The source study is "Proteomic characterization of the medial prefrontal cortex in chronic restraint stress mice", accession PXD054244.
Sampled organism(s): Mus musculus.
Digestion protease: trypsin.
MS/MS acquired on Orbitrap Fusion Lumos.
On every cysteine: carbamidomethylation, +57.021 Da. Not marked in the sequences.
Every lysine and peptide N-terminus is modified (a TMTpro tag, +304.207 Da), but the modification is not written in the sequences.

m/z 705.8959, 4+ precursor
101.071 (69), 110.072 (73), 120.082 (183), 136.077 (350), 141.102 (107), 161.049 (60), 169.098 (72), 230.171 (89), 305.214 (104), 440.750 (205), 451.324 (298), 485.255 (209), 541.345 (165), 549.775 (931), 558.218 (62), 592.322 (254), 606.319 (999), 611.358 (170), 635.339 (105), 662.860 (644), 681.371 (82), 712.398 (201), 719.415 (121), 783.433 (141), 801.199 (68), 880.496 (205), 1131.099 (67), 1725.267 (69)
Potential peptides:
- VHPSEDEILIQYLVPATCK (99%)
Mods: only the fixed ones
Molecular formula: C115[13C]14H208N26[15N]4O37S
Error: +5.5 ppm
Share of listed intensity explained: 83%
Cleavages seen: 11 of 18
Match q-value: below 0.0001
Source protein: Huntingtin (Htt, P42859)
Precursor neutral mass: 2819.554 Da
Order taken from the database: V1-H2, P3-D6, Q11-V14
Identified fragments:
Q immonium: 101.071
H immonium: 110.072
Y immonium: 136.077
PA-28 internal: 141.102
PA internal: 169.098
tag ion: 305.214
y(5)^2+: 440.750
y(1): 451.324
b(6)^2+: 485.255
b(2): 541.345
b(7)^2+: 549.775
b(8)^2+: 606.319
y(2): 611.358
b(9)^2+: 662.860
y(3): 712.398
b(10)^2+: 719.415
y(4): 783.433
y(5): 880.496